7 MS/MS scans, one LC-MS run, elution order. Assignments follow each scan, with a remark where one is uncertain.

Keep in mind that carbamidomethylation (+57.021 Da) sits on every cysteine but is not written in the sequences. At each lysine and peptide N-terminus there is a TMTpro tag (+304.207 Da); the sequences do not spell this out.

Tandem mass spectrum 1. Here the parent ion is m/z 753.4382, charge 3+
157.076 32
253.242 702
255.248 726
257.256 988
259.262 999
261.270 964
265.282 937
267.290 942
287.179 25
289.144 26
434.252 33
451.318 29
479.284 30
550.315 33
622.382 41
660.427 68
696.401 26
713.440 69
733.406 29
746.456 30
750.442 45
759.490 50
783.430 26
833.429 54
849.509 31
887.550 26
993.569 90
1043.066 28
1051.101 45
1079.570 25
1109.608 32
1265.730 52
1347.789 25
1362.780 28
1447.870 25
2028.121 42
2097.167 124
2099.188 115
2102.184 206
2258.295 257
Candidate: SSAPADKPLSNMK, probability 90%
Monoisotopic mass: 2257.2922 Da
Precursor error: +0.3 ppm
Bond coverage: 7 of 12
Neutral mass: 2257.293 Da
Specificity: one end was not made by the enzyme
Order not fixed by the main ion series: S1-A3, P4-D6, N11-M12
Assignments:
| m/z | ion |
|---|---|
| 451.318 | y1 |
| 550.315 | b3 |
| 696.401 | y3 |
| 713.440 | y7++ |
| 783.430 | y4 |
| 833.429 | b6 |
| 993.569 | y6 |
| 1265.730 | b7 |
| 1362.780 | b8 |
| 2258.295 | precursor |

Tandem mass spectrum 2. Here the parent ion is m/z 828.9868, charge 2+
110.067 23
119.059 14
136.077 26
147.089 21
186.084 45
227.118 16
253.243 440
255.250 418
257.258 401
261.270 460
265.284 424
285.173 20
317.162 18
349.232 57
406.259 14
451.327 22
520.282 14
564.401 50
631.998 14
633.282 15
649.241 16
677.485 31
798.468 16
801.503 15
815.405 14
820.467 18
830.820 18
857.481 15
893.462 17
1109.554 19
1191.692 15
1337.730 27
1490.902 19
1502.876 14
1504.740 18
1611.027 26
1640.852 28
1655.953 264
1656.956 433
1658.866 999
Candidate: TNAACASLLK, probability 50%; else another sequence or form, probability 50%
Neutral mass: 1655.959 Da
Assignments:
| m/z | ion |
|---|---|
| 406.259 | b1 |
| 451.327 | y1 |
| 564.401 | y2 |
| 677.485 | y3 |
| 820.467 | precursor-NH3++ |
| 1656.956 | precursor |

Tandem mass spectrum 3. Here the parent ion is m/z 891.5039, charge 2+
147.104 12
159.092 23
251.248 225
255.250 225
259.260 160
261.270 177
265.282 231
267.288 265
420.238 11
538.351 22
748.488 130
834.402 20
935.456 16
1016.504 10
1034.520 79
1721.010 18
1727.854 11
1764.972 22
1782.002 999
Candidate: DGGWNTVPISK, probability 90%
Monoisotopic mass: 1780.9969 Da
Precursor error: -2.0 ppm
Bond coverage: 5 of 10
Neutral mass: 1780.993 Da
Specificity: one end was not made by the enzyme
Order not fixed by the main ion series: G2-N5, P8-I9, S10-K11
Assignments:
| m/z | ion |
|---|---|
| 159.092 | W immonium |
| 420.238 | b1 |
| 538.351 | y2 |
| 748.488 | y4 |
| 834.402 | b5 |
| 935.456 | b6 |
| 1016.504 | b7-H2O |
| 1034.520 | b7 |
| 1782.002 | precursor |

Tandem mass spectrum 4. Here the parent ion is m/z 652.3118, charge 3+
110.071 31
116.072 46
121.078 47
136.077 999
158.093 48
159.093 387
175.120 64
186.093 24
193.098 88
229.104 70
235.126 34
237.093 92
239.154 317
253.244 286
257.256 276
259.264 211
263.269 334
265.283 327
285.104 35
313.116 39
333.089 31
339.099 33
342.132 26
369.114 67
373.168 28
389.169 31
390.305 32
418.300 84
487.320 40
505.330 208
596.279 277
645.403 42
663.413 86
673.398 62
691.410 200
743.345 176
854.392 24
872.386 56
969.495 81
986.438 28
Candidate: ISWYDNEFGYSNR, probability 99%
Monoisotopic mass: 1953.9182 Da
Precursor error: -2.4 ppm
Bond coverage: 8 of 12
Neutral mass: 1953.914 Da
Specificity: one end was not made by the enzyme
Order not fixed by the main ion series: Y4-D5, G9-N12
Assignments:
| m/z | ion |
|---|---|
| 136.077 | Y immonium |
| 158.093 | y1-NH3 |
| 159.093 | W immonium |
| 175.120 | y1 |
| 390.305 | a1 |
| 418.300 | b1 |
| 487.320 | b2-H2O |
| 505.330 | b2 |
| 596.279 | y5 |
| 663.413 | a3 |
| 673.398 | b3-H2O |
| 691.410 | b3 |
| 743.345 | y6 |
| 854.392 | y7-H2O |
| 872.386 | y7 |
| 969.495 | b5 |
| 986.438 | y8 |

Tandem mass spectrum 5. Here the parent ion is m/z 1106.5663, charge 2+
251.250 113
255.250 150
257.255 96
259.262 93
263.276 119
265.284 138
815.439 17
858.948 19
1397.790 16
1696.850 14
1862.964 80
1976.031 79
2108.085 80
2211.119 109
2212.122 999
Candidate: AFTKPEDACSFIMS, probability 60%; else another sequence or form, probability 40%
Neutral mass: 2211.118 Da
Assignments:
| m/z | ion |
|---|---|
| 1397.790 | b7 |
| 1862.964 | b11 |
| 1976.031 | b12 |
| 2212.122 | precursor |

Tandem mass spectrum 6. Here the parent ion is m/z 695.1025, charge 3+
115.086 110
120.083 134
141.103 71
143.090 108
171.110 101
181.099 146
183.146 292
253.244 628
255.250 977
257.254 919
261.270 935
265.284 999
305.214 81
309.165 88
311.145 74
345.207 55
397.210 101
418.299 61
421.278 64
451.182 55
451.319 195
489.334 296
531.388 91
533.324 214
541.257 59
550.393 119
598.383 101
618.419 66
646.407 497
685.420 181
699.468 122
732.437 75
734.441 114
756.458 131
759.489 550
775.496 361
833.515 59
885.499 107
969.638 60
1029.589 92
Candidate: VELIPLPLEPQVK, probability 99%
Monoisotopic mass: 2082.2950 Da
Precursor error: -4.5 ppm
Bond coverage: 7 of 12
Neutral mass: 2082.286 Da
Specificity: one end was not made by the enzyme
Order not fixed by the main ion series: V1-E2, P5-L6, P7-E9, P10-Q11
Assignments:
| m/z | ion |
|---|---|
| 305.214 | intact tag |
| 421.278 | internal IPLP |
| 451.319 | y1 |
| 533.324 | b2 |
| 550.393 | y2 |
| 618.419 | a3 |
| 646.407 | b3 |
| 759.489 | b4 |
| 775.496 | y4 |
| 969.638 | b6 |

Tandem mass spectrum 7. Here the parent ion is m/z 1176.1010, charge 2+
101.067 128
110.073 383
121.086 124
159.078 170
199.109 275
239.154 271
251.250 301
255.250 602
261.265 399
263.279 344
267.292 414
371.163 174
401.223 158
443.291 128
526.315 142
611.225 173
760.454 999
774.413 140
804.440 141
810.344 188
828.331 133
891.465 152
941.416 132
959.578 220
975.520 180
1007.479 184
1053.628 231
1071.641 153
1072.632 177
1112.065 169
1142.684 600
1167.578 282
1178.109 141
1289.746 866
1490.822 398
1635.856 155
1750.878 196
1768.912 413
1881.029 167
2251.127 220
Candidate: VQDIPTIAFGGSYGGMLSAY, probability 80%; else another sequence or form, probability 20%
Neutral mass: 2350.187 Da
Assignments:
| m/z | ion |
|---|---|
| 760.454 | b4 |
| 1053.628 | b7-H2O |
| 1071.641 | b7 |
| 1142.684 | b8 |
| 1289.746 | b9 |
| 1490.822 | b12 |

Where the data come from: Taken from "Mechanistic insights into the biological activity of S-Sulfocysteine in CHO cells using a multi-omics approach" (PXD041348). Source organism: Cricetulus griseus. The study examines how S-sulfocysteine, a cysteine derivative used in feeds, is taken up and metabolized by antibody-producing CHO-K1 GS cells during a fed-batch process. Cells fed cysteine or S-sulfocysteine were sampled over culture days for metabolomics and TMT-based proteomics. These runs are high-pH fractions of one TMT-multiplexed day-10 proteome sample. Experimental condition: run type: fraction series; strain: CHO-K1 GS; material: cells; extract: tryptic peptides, high pH reversed-phase fraction; fraction: fraction 3. The protease used was trypsin. Spectrometer: timsTOF Pro.